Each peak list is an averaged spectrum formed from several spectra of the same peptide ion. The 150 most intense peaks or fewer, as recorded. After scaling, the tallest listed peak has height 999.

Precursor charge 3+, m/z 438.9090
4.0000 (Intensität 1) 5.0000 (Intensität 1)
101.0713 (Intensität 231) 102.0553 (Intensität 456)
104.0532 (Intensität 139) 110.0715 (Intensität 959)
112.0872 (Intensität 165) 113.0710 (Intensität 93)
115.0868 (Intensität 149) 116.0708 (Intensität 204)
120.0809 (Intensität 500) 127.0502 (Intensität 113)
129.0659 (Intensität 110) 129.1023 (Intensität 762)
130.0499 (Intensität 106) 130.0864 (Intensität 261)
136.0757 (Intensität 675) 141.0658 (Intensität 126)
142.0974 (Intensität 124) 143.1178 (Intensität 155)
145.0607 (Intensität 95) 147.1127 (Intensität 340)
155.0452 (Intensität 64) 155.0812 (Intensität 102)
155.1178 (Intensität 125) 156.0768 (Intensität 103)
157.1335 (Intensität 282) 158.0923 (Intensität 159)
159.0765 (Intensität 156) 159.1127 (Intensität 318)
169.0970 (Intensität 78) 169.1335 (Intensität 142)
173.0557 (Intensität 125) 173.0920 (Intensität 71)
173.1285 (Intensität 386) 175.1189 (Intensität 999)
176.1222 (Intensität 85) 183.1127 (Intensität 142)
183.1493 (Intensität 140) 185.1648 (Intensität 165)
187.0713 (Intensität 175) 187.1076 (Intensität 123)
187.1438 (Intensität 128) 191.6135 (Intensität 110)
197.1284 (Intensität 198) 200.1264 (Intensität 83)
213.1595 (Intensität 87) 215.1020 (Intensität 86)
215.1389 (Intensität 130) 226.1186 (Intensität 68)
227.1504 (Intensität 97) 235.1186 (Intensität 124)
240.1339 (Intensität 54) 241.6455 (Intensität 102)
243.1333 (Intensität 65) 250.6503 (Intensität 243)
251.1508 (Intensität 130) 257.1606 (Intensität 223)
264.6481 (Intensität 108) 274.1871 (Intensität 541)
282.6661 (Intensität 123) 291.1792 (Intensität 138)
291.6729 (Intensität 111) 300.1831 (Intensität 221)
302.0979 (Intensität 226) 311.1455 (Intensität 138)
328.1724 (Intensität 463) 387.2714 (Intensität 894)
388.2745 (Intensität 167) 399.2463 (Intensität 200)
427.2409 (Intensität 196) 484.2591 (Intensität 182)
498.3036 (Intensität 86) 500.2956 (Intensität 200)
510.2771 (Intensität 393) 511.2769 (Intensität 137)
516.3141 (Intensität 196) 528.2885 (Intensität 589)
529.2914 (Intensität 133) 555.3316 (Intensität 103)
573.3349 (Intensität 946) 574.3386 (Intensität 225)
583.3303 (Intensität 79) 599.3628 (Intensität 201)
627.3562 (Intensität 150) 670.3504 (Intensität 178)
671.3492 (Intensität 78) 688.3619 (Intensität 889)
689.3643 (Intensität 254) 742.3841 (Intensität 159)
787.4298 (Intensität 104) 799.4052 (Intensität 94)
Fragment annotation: 175.1189 [y1], 274.1871 [y2], 387.2714 [y3], 516.3141 [y4], 573.3349 [y5], 688.3619 [y6], 787.4298 [y7], 328.1724 [b3], 427.2409 [b4], 528.2885 [b5], 264.6481 [b5^2], 627.3562 [b6], 742.3841 [b7], 799.4052 [b8], 158.0923 [y1-NH3], 257.1606 [y2-NH3], 498.3036 [y4-H2O], 670.3504 [y6-H2O], 155.0452 [b2-NH3], 311.1455 [b3-NH3], 156.0768 [b3-NH3^2], 510.2771 [b5-H2O], 399.2463 [a4], 500.2956 [a5], 599.3628 [a6], 145.0607 [internal DG-CO], 159.0765 [internal GE-CO], 173.0557 [internal DG], 185.1648 [internal IV-CO], 187.0713 [internal GE], 187.1076 [internal VD-CO], 213.1595 [internal IV], 215.1020 [internal VD], 215.1389 [internal EI-CO], 243.1333 [internal EI], 302.0979 [internal DGE], 102.0553 [immonium E], 112.0872 [immonium R-NH3], 176.1222 [y1 isotope], 388.2745 [y3 isotope], 511.2769 [b5-H2O isotope], 529.2914 [b5 isotope], 574.3386 [y5 isotope], 671.3492 [y6-H2O isotope], 689.3643 [y6 isotope]
Shortlist:
  GNRVTVDGEIVR | 99%
Modifications: none; Molecular formula: C54H95N19O19; Monoisotopic mass: 1313.7052 Da; Residues whose order the peaks leave open: G1-R3

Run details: Sample species: Escherichia coli. Fragmentation used: HCD.